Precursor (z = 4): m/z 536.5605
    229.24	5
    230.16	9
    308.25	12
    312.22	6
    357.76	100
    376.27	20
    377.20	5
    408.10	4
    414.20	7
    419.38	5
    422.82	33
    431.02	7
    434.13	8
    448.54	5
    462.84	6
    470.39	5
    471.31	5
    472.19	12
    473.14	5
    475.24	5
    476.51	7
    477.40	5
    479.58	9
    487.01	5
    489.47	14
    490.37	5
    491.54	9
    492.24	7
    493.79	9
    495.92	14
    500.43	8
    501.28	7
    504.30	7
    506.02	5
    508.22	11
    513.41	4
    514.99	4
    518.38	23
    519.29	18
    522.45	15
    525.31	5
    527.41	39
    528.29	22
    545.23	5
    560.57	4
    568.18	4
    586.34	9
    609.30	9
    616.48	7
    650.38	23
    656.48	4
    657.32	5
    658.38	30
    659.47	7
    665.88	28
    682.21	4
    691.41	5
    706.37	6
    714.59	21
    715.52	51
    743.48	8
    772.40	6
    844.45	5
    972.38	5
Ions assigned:
* 376.27 = y1
* 422.82 = b5^2 or y5^2
* 650.38 = y9^2 or b9^2
* 715.52 = y4 or b4
* 377.20 = y1 iso1
Peptide call: (+229.16)-LRESERVTVETHTK(+229.16) (good)
Error: -1.6 ppm
Matched intensity: 17%
Backbone bonds with an ion: 1 of 13
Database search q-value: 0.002
Protein's organism: Homo sapiens
Measured neutral mass: 2142.213 Da
Order not fixed by the main ion series: L1-T13

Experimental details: Origin (species): Homo sapiens. The sample: fraction: 18. Digest: trypsin. Acquisition: CID on Orbitrap Fusion Lumos. Expect fragment mass errors of up to 0.5 m/z.